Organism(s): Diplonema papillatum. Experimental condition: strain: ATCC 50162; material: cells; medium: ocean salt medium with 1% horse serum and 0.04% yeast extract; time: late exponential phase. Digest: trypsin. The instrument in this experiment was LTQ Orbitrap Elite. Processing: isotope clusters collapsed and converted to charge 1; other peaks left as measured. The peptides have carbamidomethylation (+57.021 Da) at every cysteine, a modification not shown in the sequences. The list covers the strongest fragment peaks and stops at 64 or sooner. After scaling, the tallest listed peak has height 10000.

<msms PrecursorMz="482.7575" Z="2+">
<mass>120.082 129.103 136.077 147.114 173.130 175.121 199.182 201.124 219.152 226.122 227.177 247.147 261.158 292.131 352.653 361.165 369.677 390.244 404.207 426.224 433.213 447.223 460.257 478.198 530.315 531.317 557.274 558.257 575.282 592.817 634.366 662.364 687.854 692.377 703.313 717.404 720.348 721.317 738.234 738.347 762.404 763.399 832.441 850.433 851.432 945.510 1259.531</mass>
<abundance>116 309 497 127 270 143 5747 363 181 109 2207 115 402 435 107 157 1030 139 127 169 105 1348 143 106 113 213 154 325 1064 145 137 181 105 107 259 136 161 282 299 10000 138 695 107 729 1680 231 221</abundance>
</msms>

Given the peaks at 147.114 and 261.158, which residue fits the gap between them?
Subtraction gives 114.044, which matches the residue mass of asparagine (N) (114.043).

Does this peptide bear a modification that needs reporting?
No, there is none to report.

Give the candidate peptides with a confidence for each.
{"LIYQGENK": "99%"}

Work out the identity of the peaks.
m/z 129.103: y1-H2O
m/z 136.077: imm(Y)
m/z 147.114: y1
m/z 199.182: a2
m/z 227.177: b2
m/z 261.158: y2
m/z 292.131: int(YQ)
m/z 361.165: y6-NH3++
m/z 369.677: y6++
m/z 390.244: b3
m/z 426.224: y7++
m/z 447.223: y4
m/z 478.198: int(YQGE)
m/z 557.274: y5-H2O
m/z 558.257: y5-NH3
m/z 575.282: y5
m/z 721.317: y6-NH3
m/z 738.347: y6
m/z 851.432: y7

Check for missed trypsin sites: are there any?
It has none.

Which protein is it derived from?
coproporphyrinogen oxidase (A0A1L3A3R1), residues 266 to 273.

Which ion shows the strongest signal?
The peak at m/z 738.347 belongs to y6, i.e. the last 6 residues (YQGENK), charge 1+.